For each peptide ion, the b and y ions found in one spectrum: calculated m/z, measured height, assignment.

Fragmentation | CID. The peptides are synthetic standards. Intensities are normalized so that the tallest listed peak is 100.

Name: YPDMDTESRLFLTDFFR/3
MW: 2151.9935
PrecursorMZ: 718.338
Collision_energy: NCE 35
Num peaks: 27
261.12 4 b2
376.15 5 b3
469.26 20 y3
507.19 2 b4
548.22 4 b9^2
584.28 11 y4
604.77 3 b10^2
607.84 2 y9^2
622.22 7 b5
651.35 24 y10^2
678.30 6 b11^2
685.33 12 y5
734.84 1 b12^2
766.40 32 y12^2
785.37 2 b13^2
798.41 12 y6
823.91 34 y13^2
842.88 15 b14^2
852.31 5 b7
889.43 36 y14^2
916.41 1 b15^2
939.34 3 b8
945.48 5 y7
946.95 100 y15^2
995.47 48 y16^2
1058.57 1 y8
1095.44 2 b9

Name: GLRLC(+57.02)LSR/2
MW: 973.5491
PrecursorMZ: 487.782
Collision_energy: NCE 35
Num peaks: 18
171.11 11 b2
175.12 39 y1
262.15 16 y2
268.14 3 y4^2
300.67 34 b5^2
324.68 1 y5^2
327.21 30 b3
357.21 7 b6^2
375.24 24 y3
400.73 13 b7^2
402.73 11 y6^2
440.30 11 b4
459.27 33 y7^2
535.27 57 y4
600.33 26 b5
648.35 100 y5
713.41 50 b6
800.44 61 b7

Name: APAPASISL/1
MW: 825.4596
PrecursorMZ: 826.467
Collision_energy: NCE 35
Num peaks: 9
337.19 18 b4
408.22 8 b5
419.25 1 y4
495.26 6 b6
587.34 100 y6
608.34 50 b7
658.38 15 y7
695.37 13 b8
755.43 4 y8

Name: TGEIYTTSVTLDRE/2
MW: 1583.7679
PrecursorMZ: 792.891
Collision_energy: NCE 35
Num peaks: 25
288.12 14 b3
304.16 11 y2
401.20 17 b4
419.19 24 y3
532.27 28 y4
564.27 19 b5
592.79 2 y10^2
633.32 100 y5
649.34 4 y11^2
665.31 14 b6
713.86 6 y12^2
719.36 36 b13^2
732.39 37 y6
742.37 2 y13^2
766.36 12 b7
819.42 57 y7
853.39 7 b8
920.47 55 y8
952.46 13 b9
1021.52 87 y9
1053.51 9 b10
1166.59 10 b11
1184.58 98 y10
1281.62 6 b12
1297.66 14 y11

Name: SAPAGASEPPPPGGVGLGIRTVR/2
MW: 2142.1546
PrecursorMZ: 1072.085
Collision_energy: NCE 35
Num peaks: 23
591.36 3 y12^2
639.89 12 y13^2
688.41 11 y14^2
736.94 100 y15^2
844.98 2 y17^2
865.41 2 b10
871.55 3 y8
880.49 3 y18^2
909.01 2 y19^2
944.52 1 y20^2
962.46 2 b11
970.62 2 y9
985.03 3 b22^2
993.05 8 y21^2
1027.64 8 y10
1028.57 6 y22^2
1084.66 1 y11
1173.55 1 b14
1181.71 3 y12
1278.76 5 y13
1375.82 2 y14
1472.87 9 y15
1969.05 3 b22

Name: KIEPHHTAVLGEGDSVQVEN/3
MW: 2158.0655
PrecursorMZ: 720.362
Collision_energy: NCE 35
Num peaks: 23
262.10 3 y2
361.17 3 y3
489.23 4 y4
507.28 7 b9^2
563.82 7 b10^2
588.30 2 y5
592.33 1 b11^2
656.85 5 b12^2
675.33 2 y6
685.36 3 b13^2
742.88 5 b14^2
777.87 2 y15^2
786.39 4 b15^2
835.93 23 b16^2
847.38 17 y8
894.93 3 y17^2
899.96 60 b17^2
949.49 95 b18^2
959.45 1 y18^2
1014.01 100 b19^2
1015.99 11 y19^2
1033.44 3 y10
1146.53 2 y11

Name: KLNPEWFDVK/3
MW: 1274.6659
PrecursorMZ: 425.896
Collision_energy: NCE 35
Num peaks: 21
227.14 15 b4^2
242.19 8 b2
246.18 10 y2
254.64 6 y4^2
291.67 72 b5^2
347.68 33 y5^2
356.23 36 b3
361.21 8 y3
384.71 25 b6^2
412.20 1 y6^2
453.28 21 b4
458.24 5 b7^2
460.73 16 y7^2
508.28 38 y4
515.75 8 b8^2
517.75 3 y8^2
565.29 3 b9^2
574.29 2 y9^2
582.32 35 b5
694.36 100 y5
768.40 4 b6

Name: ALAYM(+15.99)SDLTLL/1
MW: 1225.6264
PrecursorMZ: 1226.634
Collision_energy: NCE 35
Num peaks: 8
566.26 3 b5
653.30 1 b6
768.32 10 b7
808.41 3 y7
881.41 34 b8
971.48 13 y8
982.46 63 b9
1095.54 100 b10

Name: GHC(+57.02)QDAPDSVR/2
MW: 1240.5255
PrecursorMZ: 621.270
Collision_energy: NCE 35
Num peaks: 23
175.12 9 y1
195.09 31 b2
274.19 3 y2
299.61 2 b5^2
355.12 22 b3
361.22 20 y3
383.65 3 b7^2
444.21 1 y8^2
476.25 8 y4
483.18 12 b4
484.68 2 b9^2
524.23 21 y9^2
534.21 5 b10^2
573.30 75 y5
592.76 17 y10^2
598.20 60 b5
644.34 66 y6
669.24 42 b6
759.36 30 y7
881.32 16 b8
887.42 36 y8
1047.45 100 y9
1067.42 88 b10

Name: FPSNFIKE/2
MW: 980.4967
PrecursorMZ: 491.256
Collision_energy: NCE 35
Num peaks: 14
148.06 4 y1
245.13 17 b2
276.16 17 y2
332.16 3 b3
369.20 2 y6^2
389.24 6 y3
417.72 100 y7^2
446.20 5 b4
536.31 6 y4
593.27 4 b5
650.35 6 y5
706.36 25 b6
737.38 41 y6
834.45 33 b7

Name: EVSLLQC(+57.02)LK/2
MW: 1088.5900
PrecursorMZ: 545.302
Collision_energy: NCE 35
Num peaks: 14
229.12 10 b2
260.20 4 y2
316.15 3 b3
387.73 5 y6^2
420.23 48 y3
429.23 4 b4
431.25 45 y7^2
480.78 2 y8^2
661.37 100 y5
670.38 6 b6
774.45 14 y6
830.41 3 b7
861.49 64 y7
943.49 9 b8

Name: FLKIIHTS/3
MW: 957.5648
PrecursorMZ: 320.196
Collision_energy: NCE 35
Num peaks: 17
106.05 3 y1
195.13 1 b3^2
207.10 8 y2
229.12 3 y4^2
251.67 1 b4^2
261.16 13 b2
285.67 12 y5^2
308.22 41 b5^2
344.16 9 y3
349.71 49 y6^2
376.74 14 b6^2
389.25 5 b3
406.26 100 y7^2
427.27 22 b7^2
457.24 13 y4
502.34 2 b4
570.32 8 y5